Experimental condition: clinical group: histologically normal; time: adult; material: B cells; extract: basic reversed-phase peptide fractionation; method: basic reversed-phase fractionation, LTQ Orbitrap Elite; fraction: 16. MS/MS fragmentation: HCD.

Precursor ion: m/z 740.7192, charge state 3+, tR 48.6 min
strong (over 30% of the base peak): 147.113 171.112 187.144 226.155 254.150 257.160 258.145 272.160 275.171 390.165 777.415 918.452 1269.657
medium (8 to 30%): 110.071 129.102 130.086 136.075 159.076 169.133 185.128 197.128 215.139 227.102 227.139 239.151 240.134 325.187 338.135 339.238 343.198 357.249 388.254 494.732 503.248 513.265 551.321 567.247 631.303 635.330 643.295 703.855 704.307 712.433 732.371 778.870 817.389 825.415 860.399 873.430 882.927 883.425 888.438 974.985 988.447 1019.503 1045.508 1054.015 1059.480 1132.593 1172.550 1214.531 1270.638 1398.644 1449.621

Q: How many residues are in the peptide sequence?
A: Peptide length = 20 residues.

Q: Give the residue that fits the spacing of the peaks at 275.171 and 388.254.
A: Gap of 113.083 observed, consistent with residue mass 113.084 for leucine or isoleucine (L/I).

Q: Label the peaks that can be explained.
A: 110.071 imm. H, 129.102 y1-H2O, 130.086 y1-NH3, 136.075 imm. Y, 147.113 y1, 159.076 GT internal, 171.112 b2, 185.128 LA internal, 187.144 TL-CO internal, 197.128 TL-H2O internal, 215.139 TL internal, 227.102 PE internal, 254.150 b3-H2O, 257.160 y2-H2O, 258.145 y2-NH3, 272.160 b3, 275.171 y2, 343.198 GTLA internal, 388.254 y3, 390.165 PEY internal, 503.248 PEYI internal, 551.321 y4, 631.303 PEYIQ internal, 635.330 y10^2+, 703.855 y11^2+, 732.371 y12^2+, 777.415 y6, 825.415 y14^2+, 882.927 y15^2+, 883.425 y15^2+ isotope, 888.438 y7-NH3, 918.452 y16^2+, 974.985 y17^2+, 1019.503 y8, 1045.508 y19-NH3^2+, 1054.015 y19^2+, 1132.593 y9, 1269.657 y10

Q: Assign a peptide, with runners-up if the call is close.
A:
1) IGTLADSVGHHLNQPEYIQK - 0.99

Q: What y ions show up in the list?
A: y1, y2, y3, y4, y6, y8, y9, y10, y11, y12, y14, y15, y16, y17 and y19.

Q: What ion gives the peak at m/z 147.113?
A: Assignment for m/z 147.113: y1, i.e. the last residue (K), charge 1+.